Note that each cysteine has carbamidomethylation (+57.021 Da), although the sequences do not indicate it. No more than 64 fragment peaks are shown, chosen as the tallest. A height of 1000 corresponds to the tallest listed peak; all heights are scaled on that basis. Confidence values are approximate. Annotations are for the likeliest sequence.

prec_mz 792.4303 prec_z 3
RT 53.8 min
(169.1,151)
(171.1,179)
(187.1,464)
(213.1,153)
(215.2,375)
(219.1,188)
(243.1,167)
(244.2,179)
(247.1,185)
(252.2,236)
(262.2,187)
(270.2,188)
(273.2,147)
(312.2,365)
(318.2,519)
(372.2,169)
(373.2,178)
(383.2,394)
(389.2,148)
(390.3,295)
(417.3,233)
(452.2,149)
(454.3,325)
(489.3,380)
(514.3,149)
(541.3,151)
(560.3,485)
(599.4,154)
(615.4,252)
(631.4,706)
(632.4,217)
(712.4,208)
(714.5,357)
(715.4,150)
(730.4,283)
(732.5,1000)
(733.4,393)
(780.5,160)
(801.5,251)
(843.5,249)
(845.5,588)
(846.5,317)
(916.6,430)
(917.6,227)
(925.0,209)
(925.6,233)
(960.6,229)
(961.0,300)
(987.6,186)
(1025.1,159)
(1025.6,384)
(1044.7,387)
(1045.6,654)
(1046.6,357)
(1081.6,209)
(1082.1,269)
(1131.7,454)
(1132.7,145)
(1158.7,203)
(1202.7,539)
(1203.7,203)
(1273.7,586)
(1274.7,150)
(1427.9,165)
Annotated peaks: 262.2 (y2); 390.3 (y3); 489.3 (y4); 560.3 (y5); 631.4 (y6); 732.5 (y7); 845.5 (y8); 916.6 (y9); 1158.7 (y11); 1427.9 (y14); 714.5 (y14^2+); 171.1 (b2); 318.2 (b3); 417.3 (b4); 244.2 (y2-18); 372.2 (y3-18); 843.5 (b8-18); 730.4 (b7-18 or b14^2+); 1045.6 (y10 or b10); 632.4 (y6 13C); 733.4 (y7 13C); 846.5 (y8 13C); 917.6 (y9 13C)
Peptide call: AVFVETTISPATIEALTAAVQDK
Reliability: 0.99
Not ruled out: none
Monoisotopic mass: 2374.2632 Da; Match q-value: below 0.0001; Residues whose order the peaks leave open: A1-V2, E5-S9, P10-T12, I13-E14, D22-K23

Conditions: The biological source of the sample is Nitrosopumilus maritimus SCM1. Recorded for this sample: strain: SCM1; material: whole cells; medium: trace metal clean medium with 1 mM ammonia. Enzymatic digestion was performed using trypsin. For these measurements the instrument was Orbitrap Fusion. Expect fragment mass errors of up to 0.5 m/z.